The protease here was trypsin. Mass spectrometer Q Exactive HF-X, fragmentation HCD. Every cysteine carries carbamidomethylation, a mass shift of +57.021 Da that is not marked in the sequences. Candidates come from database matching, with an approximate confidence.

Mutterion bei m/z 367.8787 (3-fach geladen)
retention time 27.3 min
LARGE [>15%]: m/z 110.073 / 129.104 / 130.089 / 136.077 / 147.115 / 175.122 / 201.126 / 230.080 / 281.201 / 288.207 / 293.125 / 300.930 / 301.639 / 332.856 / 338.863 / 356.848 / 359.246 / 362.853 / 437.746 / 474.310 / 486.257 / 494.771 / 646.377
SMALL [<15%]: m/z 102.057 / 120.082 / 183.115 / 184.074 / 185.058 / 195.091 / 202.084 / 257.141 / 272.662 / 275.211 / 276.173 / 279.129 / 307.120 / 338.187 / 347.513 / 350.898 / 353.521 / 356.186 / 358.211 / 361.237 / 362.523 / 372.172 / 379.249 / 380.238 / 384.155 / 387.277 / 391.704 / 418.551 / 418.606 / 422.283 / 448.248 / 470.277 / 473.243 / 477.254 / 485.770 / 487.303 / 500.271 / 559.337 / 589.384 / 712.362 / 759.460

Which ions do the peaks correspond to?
{"Imm-H": 110.073, "Imm-F": 120.082, "y1-18": 129.104, "y1-17": 130.089, "y1": 147.115, "y2": 275.211, "int ISH": 338.187, "int SHF": 372.172, "y6^2": 380.238, "y3": 422.283, "y7^2": 437.746, "y8-18^2": 485.770, "y8-17^2": 486.257, "y8^2": 494.771, "int SHFK": 500.271, "y4": 559.337, "y5": 646.377, "y6": 759.460}

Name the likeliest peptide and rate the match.
INDISHFKK, probability 0.99

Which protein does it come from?
phosphoglycerate mutase (2,3-diphosphoglycerate-dependent) (CNY62_04110, A0A1D2LUP8, Brochothrix thermosphacta), residues 215 to 223.

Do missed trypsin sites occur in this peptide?
1, after K8.

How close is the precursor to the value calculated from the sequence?
By calculation the m/z is 367.8732, which means an error of +14.9 ppm.